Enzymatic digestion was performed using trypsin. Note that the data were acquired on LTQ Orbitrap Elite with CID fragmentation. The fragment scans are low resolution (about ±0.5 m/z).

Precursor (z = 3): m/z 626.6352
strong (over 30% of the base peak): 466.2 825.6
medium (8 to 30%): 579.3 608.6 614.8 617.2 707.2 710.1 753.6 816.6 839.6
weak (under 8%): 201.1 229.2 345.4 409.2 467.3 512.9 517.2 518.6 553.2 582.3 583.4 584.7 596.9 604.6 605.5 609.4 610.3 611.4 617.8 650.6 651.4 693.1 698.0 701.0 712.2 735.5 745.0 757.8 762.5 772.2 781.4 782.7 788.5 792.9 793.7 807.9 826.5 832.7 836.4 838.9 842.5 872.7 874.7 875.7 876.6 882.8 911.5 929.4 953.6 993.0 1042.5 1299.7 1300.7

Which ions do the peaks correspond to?
y16²⁺ 825.6, y4 466.2, b14²⁺ or y6 707.2, y13²⁺ 710.1, y16-H2O²⁺ 816.6, y14²⁺ 753.6, y5 579.3, a2 201.1, b13 1299.7, y3 409.2, b9 842.5, b2 229.2, b15²⁺ 735.5, y7 836.4, b11 1042.5, y4 iso1 467.3, b10 929.4, b13 iso1 1300.7

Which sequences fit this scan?
DIGSSPDGLSIEQIGSM[Oxidation]R (prob. 99%)

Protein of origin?
Magnesium-transporting ATPase, P-type 1 (mgtA_2, A0AAX3GZ22), residues 25 to 42 (not unique: other genes encoding it, 1).